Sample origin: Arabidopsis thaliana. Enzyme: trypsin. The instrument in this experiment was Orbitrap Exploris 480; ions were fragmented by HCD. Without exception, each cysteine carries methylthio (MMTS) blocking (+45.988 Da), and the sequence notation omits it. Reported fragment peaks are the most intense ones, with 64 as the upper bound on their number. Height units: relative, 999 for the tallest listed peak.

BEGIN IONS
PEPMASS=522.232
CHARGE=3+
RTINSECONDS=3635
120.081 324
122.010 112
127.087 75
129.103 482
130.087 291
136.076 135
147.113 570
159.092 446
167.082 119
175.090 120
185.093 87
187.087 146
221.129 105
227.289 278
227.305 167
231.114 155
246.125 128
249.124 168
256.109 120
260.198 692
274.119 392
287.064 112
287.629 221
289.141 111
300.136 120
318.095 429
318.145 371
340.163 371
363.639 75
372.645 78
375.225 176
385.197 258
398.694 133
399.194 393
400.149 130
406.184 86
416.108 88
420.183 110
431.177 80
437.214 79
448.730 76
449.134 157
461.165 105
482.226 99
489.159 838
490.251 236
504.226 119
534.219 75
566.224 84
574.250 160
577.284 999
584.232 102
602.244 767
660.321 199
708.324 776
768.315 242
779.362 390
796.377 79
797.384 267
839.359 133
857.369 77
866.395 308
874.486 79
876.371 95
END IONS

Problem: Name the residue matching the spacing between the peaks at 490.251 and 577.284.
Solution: Observed difference: 87.033. Matching residue: serine (S). Residue mass: 87.032.

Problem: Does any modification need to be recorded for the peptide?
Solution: No.

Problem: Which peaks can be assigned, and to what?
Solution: 129.103 (y1-H2O) | 130.087 (y1-NH3) | 147.113 (y1) | 185.093 (b2-H2O) | 260.198 (y2) | 287.064 (int(HC)) | 318.095 (int(SDD)) | 340.163 (b3) | 375.225 (y3) | 400.149 (int(HCI)) | 420.183 (b8-H2O++) | 431.177 (int(SDDL)) | 449.134 (int(MSDD)) | 461.165 (a4) | 482.226 (y9++) | 489.159 (b4) | 490.251 (y4) | 574.250 (a5) | 577.284 (y5) | 584.232 (b5-H2O) | 602.244 (b5) | 708.324 (y6) | 768.315 (b7-H2O) | 779.362 (y7) | 839.359 (b8-H2O) | 857.369 (b8) | 866.395 (y8)

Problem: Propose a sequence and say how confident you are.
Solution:
- TTHCIPSAMSDDLK (very strong)

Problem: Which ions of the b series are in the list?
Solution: b3, b4, b5 and b8.